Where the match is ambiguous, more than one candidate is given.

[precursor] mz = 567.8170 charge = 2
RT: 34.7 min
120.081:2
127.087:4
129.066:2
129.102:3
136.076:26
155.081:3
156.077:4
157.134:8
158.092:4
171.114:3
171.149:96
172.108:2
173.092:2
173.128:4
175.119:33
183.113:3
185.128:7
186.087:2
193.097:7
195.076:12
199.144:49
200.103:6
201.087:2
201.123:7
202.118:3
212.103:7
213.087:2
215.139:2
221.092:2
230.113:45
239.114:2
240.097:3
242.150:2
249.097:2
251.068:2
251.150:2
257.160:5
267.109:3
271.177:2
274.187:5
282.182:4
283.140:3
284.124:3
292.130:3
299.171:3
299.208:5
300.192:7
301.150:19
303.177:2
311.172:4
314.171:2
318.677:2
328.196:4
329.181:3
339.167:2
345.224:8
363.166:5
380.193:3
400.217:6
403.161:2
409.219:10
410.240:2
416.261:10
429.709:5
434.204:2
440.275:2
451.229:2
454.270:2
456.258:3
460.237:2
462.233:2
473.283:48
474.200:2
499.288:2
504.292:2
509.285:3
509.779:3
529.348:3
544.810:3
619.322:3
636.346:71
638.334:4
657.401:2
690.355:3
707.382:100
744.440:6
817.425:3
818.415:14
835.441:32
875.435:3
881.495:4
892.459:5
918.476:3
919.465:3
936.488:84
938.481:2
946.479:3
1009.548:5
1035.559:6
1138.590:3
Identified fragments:
- y1 +R, 175.12
- y2 +V, 274.19
- y3 +A, 345.22
- y4 +A, 416.26
- y5 +G, 473.28
- y6 +Y, 636.35
- y6 2+, 318.68
- y7 +A, 707.38
- y8 +Q, 835.44
- y9 +T, 936.49
- y10 +V, 1035.56
- b2 +VV, 199.14
- b3 +T, 300.19
- b5 +QA, 499.29
- y1-NH3, 158.09
- y2-NH3, 257.16
- y3-NH3, 328.20
- y5-NH3, 456.26
- y6-NH3, 619.32
- y7-NH3, 690.36
- y8-NH3, 818.42
- y9-H2O, 918.48
- y9-NH3, 919.47
- y9-NH3 2+, 460.24
- b3-H2O, 282.18
- b4-H2O, 410.24
- a2, 171.15
- GA internal, 129.07
- AV internal, 171.11
- QA-CO internal, 172.11
- VT-CO internal, 173.13
- VT-H2O internal, 183.11
- YG-CO internal, 193.10
- QA internal, 200.10
- VT internal, 201.12
- TQ-CO internal, 202.12
- TQ-H2O internal, 212.10
- YG internal, 221.09
- TQ internal, 230.11
- AAV internal, 242.15
- TQA-H2O internal, 283.14
- AYG internal, 292.13
- GAAV internal, 299.17
- TQA internal, 301.15
- VTQ-H2O internal, 311.17
- VTQ internal, 329.18
- QAY internal, 363.17
- VTQA internal, 400.22
- imm Y, 136.08
Possible sequences:
  VVTQAYGAAVR: firm
Modifications: none
Elemental formula: C50H83N15O15
Theoretical neutral mass: 1133.6193 Da
Backbone bonds with an ion: 10 of 10
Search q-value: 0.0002
From protein: Protein transport protein Sec24C (PTSG_12763, F2UK84)
Position in protein: 604-614
Measured neutral mass: 1133.619 Da
Order taken from the database: none
Apparently also in the isolation window: LAELHEQHSQLLQR (3+, m/z 567.97): b2 185.13, y2 303.18, b3 314.17, y4 529.35, y5 657.40, y6 744.44, y7 881.50, y8 1009.55, y9 1138.59

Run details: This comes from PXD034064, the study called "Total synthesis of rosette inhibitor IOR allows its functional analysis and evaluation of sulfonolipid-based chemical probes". The digesting enzyme was trypsin.